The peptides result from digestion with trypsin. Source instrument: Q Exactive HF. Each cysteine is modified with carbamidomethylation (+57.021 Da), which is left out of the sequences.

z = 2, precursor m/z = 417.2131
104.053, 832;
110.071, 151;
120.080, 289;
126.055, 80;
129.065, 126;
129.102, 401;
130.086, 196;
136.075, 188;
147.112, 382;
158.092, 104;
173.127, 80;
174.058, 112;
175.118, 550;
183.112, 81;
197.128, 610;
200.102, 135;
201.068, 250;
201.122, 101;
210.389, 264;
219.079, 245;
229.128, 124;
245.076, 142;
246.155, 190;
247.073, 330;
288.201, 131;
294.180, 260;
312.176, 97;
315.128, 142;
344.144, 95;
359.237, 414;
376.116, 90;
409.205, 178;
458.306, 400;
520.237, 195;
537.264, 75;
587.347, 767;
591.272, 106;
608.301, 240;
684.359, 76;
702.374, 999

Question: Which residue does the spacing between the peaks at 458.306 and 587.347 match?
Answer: Peak-to-peak difference 129.041; matches glutamate (E), residue mass 129.043.

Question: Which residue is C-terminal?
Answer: Residue: arginine (R).

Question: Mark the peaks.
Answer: y1 +R 175.118, y2 +A 246.155, y3 +I 359.237, y4 +V 458.306, y5 +E 587.347, y5++ 294.180, y6 +D 702.374, b2 +MD 247.073, b3 +E 376.116, y1-NH3 158.092, y2-NH3 229.128, y6-H2O 684.359, a2 219.079, internal-DE 245.076, internal-DEV 344.144, imm M 104.053

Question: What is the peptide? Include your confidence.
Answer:
1. MDEVIAR, secure, 99%

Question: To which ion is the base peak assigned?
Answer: The annotation at m/z 702.374 is y6, which stands for the last 6 residues (DEVIAR), charge 1+.

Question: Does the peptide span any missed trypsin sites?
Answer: No missed cleavages.

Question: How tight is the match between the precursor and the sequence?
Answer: We calculate m/z 417.2129, so the error is +0.4 ppm.